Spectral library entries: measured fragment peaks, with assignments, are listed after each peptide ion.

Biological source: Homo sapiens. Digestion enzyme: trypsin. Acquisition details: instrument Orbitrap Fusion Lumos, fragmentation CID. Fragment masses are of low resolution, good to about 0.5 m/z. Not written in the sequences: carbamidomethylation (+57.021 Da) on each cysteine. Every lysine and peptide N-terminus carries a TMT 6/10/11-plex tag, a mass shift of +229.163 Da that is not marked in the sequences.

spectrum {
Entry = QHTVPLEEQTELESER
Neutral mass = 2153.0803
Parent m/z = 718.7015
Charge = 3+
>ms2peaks
MZ: 289.8 h: 8
MZ: 298.7 h: 4
MZ: 326.2 h: 3
MZ: 334.2 h: 3
MZ: 339.2 h: 6
MZ: 340.2 h: 5
MZ: 348.2 h: 8 ion: b4++
MZ: 358.3 h: 3 ion: b1
MZ: 391.2 h: 11 ion: y3
MZ: 453.3 h: 5 ion: b6++
MZ: 469.3 h: 6
MZ: 487.3 h: 2 ion: y8-H2O++
MZ: 495.3 h: 4 ion: b2
MZ: 517.9 h: 12 ion: b7++
MZ: 520.3 h: 13 ion: y4
MZ: 582.4 h: 13 ion: b8++
MZ: 590.9 h: 5
MZ: 596.4 h: 5 ion: b3
MZ: 597.3 h: 7
MZ: 630.0 h: 3
MZ: 633.4 h: 17 ion: y5
MZ: 646.5 h: 23 ion: b9++
MZ: 651.4 h: 3
MZ: 677.4 h: 13 ion: b4-H2O
MZ: 678.7 h: 2
MZ: 680.1 h: 2
MZ: 686.7 h: 5
MZ: 687.9 h: 8 ion: b10-H2O++
MZ: 694.8 h: 7
MZ: 695.5 h: 100 ion: b4
MZ: 696.9 h: 16 ion: b10++
MZ: 698.2 h: 3
MZ: 701.0 h: 2
MZ: 706.9 h: 10
MZ: 710.0 h: 4
MZ: 730.5 h: 63 ion: y12++
MZ: 744.5 h: 2 ion: y6-H2O
MZ: 752.4 h: 6 ion: b11-H2O++
MZ: 761.5 h: 13 ion: b11++
MZ: 762.4 h: 17 ion: y6
MZ: 779.9 h: 3 ion: y13++
MZ: 809.2 h: 2
MZ: 818.0 h: 10 ion: b12++
MZ: 863.5 h: 25 ion: y7
MZ: 864.4 h: 3 ion: y7 13C
MZ: 865.4 h: 2
MZ: 882.5 h: 15 ion: b13++
MZ: 905.6 h: 3 ion: b6
MZ: 926.1 h: 3 ion: b14++
MZ: 972.6 h: 2
MZ: 973.5 h: 3 ion: y8-H2O
MZ: 974.6 h: 3
MZ: 981.7 h: 2 ion: b15-H2O++
MZ: 990.6 h: 2 ion: b15++
MZ: 991.5 h: 13 ion: y8
MZ: 1034.7 h: 4 ion: b7
MZ: 1102.6 h: 3 ion: y9-H2O
MZ: 1120.6 h: 13 ion: y9
MZ: 1163.6 h: 3 ion: b8
MZ: 1231.7 h: 3
MZ: 1249.6 h: 12 ion: y10
MZ: 1250.7 h: 2 ion: y10 13C
MZ: 1459.8 h: 17 ion: y12
MZ: 1460.8 h: 3 ion: y12 13C
}
ID confidence: 0.99

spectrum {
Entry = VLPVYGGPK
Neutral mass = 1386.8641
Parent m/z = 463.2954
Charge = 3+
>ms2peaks
MZ: 136.1 h: 2 ion: Y immonium
MZ: 221.2 h: 2
MZ: 237.4 h: 52 ion: y2++
MZ: 238.3 h: 1
MZ: 265.9 h: 15 ion: y3++
MZ: 270.4 h: 1
MZ: 278.2 h: 7
MZ: 279.2 h: 2
MZ: 294.4 h: 16 ion: y4++
MZ: 319.8 h: 1
MZ: 376.1 h: 40 ion: y5++ or y1
MZ: 377.3 h: 4
MZ: 392.4 h: 1
MZ: 401.7 h: 29 ion: b5++
MZ: 430.1 h: 100 ion: b6++
MZ: 430.9 h: 5
MZ: 442.4 h: 7 ion: b2
MZ: 443.5 h: 2 ion: b2 13C
MZ: 451.3 h: 1
MZ: 452.0 h: 2
MZ: 453.8 h: 1
MZ: 454.9 h: 2
MZ: 457.7 h: 5 ion: prec-H2O+++
MZ: 458.6 h: 1
MZ: 473.4 h: 42 ion: y2
MZ: 474.3 h: 23
MZ: 530.4 h: 12 ion: y3
MZ: 531.4 h: 6
MZ: 587.4 h: 11 ion: y4
MZ: 588.4 h: 7
MZ: 638.5 h: 24 ion: b4
MZ: 639.5 h: 22
MZ: 640.5 h: 1
MZ: 750.4 h: 1
MZ: 801.6 h: 6 ion: b5
MZ: 802.6 h: 9
MZ: 858.6 h: 4 ion: b6
MZ: 859.6 h: 6
MZ: 915.6 h: 6 ion: b7
MZ: 916.6 h: 14
MZ: 917.6 h: 2
}
ID confidence: 0.99

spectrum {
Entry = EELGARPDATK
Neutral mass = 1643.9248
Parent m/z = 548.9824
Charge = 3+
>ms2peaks
MZ: 213.1 h: 3
MZ: 230.2 h: 13
MZ: 331.3 h: 3 ion: a1
MZ: 359.3 h: 9 ion: b1
MZ: 371.8 h: 2
MZ: 376.4 h: 27 ion: y1
MZ: 380.8 h: 10 ion: y5++
MZ: 429.3 h: 10
MZ: 443.3 h: 59 ion: b6++
MZ: 450.4 h: 4
MZ: 460.4 h: 5
MZ: 469.4 h: 5
MZ: 473.5 h: 3
MZ: 477.4 h: 15 ion: y2
MZ: 488.3 h: 26 ion: b2
MZ: 491.7 h: 3
MZ: 500.3 h: 8
MZ: 500.9 h: 5
MZ: 504.4 h: 6
MZ: 513.4 h: 34
MZ: 517.0 h: 9
MZ: 522.8 h: 6
MZ: 527.5 h: 4
MZ: 528.3 h: 3
MZ: 529.4 h: 7
MZ: 530.5 h: 8 ion: y3-H2O
MZ: 531.3 h: 4 ion: y3-H2O 13C
MZ: 532.9 h: 3
MZ: 533.6 h: 2
MZ: 534.5 h: 15
MZ: 537.0 h: 3
MZ: 538.1 h: 3
MZ: 540.6 h: 16 ion: b8-H2O++
MZ: 543.1 h: 11 ion: prec-H2O+++
MZ: 579.5 h: 42 ion: y9++
MZ: 584.9 h: 6 ion: b9++
MZ: 601.4 h: 11 ion: b3
MZ: 610.4 h: 5
MZ: 613.5 h: 3
MZ: 635.3 h: 4
MZ: 644.2 h: 27 ion: y10++
MZ: 645.3 h: 3
MZ: 658.5 h: 12 ion: b4
MZ: 659.4 h: 2 ion: b4 13C
MZ: 663.4 h: 6 ion: y4
MZ: 708.6 h: 15
MZ: 709.6 h: 7
MZ: 729.5 h: 12 ion: b5
MZ: 730.5 h: 3 ion: b5 13C
MZ: 735.4 h: 7
MZ: 736.1 h: 3
MZ: 737.0 h: 7
MZ: 739.5 h: 3
MZ: 744.2 h: 100
MZ: 745.3 h: 55
MZ: 746.1 h: 46
MZ: 760.5 h: 44 ion: y5
MZ: 761.5 h: 4 ion: y5 13C
MZ: 868.6 h: 18 ion: b6-NH3
MZ: 869.5 h: 2 ion: b6-NH3 13C
MZ: 939.5 h: 4
MZ: 940.5 h: 3
MZ: 942.6 h: 3
MZ: 943.5 h: 2
}
ID confidence: 0.99

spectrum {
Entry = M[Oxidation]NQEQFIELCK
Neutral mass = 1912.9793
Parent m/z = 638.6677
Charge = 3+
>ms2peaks
MZ: 243.2 h: 4
MZ: 261.2 h: 3
MZ: 268.7 h: 3 ion: y2++
MZ: 325.3 h: 8 ion: y3++
MZ: 375.1 h: 2
MZ: 376.3 h: 32 ion: y1
MZ: 377.4 h: 2
MZ: 380.8 h: 2
MZ: 385.3 h: 2
MZ: 390.1 h: 16 ion: y4++
MZ: 427.3 h: 3
MZ: 438.8 h: 6 ion: b5++
MZ: 446.3 h: 6 ion: y5++
MZ: 498.3 h: 3
MZ: 503.4 h: 3
MZ: 512.4 h: 69 ion: b6++
MZ: 518.3 h: 3
MZ: 519.8 h: 3 ion: y6++
MZ: 535.4 h: 3
MZ: 536.4 h: 93 ion: y2
MZ: 537.3 h: 4 ion: y2 13C
MZ: 554.9 h: 8
MZ: 560.0 h: 5
MZ: 568.1 h: 2
MZ: 568.9 h: 100 ion: b7++
MZ: 570.0 h: 2
MZ: 581.1 h: 2
MZ: 586.5 h: 6
MZ: 602.5 h: 5
MZ: 603.3 h: 3
MZ: 606.9 h: 6
MZ: 608.5 h: 4
MZ: 617.4 h: 9
MZ: 618.6 h: 2
MZ: 619.4 h: 5 ion: b3
MZ: 620.8 h: 2
MZ: 622.4 h: 14
MZ: 623.7 h: 2
MZ: 624.7 h: 6
MZ: 626.8 h: 3
MZ: 629.9 h: 6
MZ: 649.4 h: 29 ion: y3
MZ: 650.6 h: 2 ion: y3 13C
MZ: 664.8 h: 3
MZ: 676.0 h: 2
MZ: 683.7 h: 3
MZ: 689.4 h: 2
MZ: 690.1 h: 70 ion: b9++
MZ: 698.5 h: 2
MZ: 724.4 h: 3
MZ: 728.5 h: 2
MZ: 748.4 h: 4 ion: b4
MZ: 760.6 h: 2
MZ: 770.0 h: 14
MZ: 778.5 h: 31 ion: y4
MZ: 779.5 h: 3 ion: y4 13C
MZ: 876.4 h: 24 ion: b5
MZ: 877.4 h: 3 ion: b5 13C
MZ: 891.6 h: 4 ion: y5
MZ: 1023.5 h: 28 ion: b6
MZ: 1024.6 h: 3 ion: b6 13C
MZ: 1136.7 h: 9 ion: b7
MZ: 1137.6 h: 2 ion: b7 13C
MZ: 1265.7 h: 7 ion: b8
}
ID confidence: 0.99